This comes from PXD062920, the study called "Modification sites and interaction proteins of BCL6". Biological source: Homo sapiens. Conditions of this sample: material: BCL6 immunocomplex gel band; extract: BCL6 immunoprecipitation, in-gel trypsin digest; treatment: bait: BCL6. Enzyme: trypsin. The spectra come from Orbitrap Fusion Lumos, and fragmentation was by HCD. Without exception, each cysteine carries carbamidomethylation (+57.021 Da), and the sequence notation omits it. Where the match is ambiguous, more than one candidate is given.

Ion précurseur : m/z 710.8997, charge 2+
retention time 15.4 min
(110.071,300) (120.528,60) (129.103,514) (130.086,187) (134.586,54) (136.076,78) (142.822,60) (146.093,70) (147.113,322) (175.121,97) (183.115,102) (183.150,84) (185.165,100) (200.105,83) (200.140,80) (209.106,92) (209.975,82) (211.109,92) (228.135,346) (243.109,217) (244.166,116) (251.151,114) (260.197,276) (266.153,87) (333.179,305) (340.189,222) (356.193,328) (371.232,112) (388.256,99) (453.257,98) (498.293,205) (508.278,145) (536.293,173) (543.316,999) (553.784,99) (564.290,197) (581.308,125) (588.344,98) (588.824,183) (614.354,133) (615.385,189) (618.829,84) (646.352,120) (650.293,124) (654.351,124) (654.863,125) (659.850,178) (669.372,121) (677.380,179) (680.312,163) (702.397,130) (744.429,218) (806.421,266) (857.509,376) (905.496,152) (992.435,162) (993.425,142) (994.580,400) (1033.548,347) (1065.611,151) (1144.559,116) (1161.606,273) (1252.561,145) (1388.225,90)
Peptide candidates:
- LNQAHLEVQQLK	0.99
PTMs: none
Molecular formula: C62H105N19O19
Monoisotopic mass: 1419.7834 Da
Error: +1.0 ppm
Bonds covered: 11 of 11
From protein: Outer dense fiber protein 2 (ODF2, Q5BJF6)
Position in protein: 522-533
Precursor neutral mass: 1419.785 Da
Order taken from the database: none
Fragment assignments: 110.071 imm(H); 129.103 y1-H2O; 130.086 y1-NH3; 147.113 y1; 200.105 internal QA; 200.140 a2; 211.109 b2-NH3; 228.135 b2; 243.109 internal NQ; 251.151 internal HL; 260.197 y2; 356.193 b3; 371.232 y3-NH3; 388.256 y3; 508.278 b9-H2O++; 536.293 a5; 564.290 b5; 581.308 b10++; 588.824 y10-NH3++; 615.385 y5; 654.351 y11++; 677.380 b6; 702.397 parent-NH3++; 744.429 y6; 806.421 b7; 857.509 y7; 905.496 b8; 994.580 y8; 1033.548 b9; 1065.611 y9; 1161.606 b10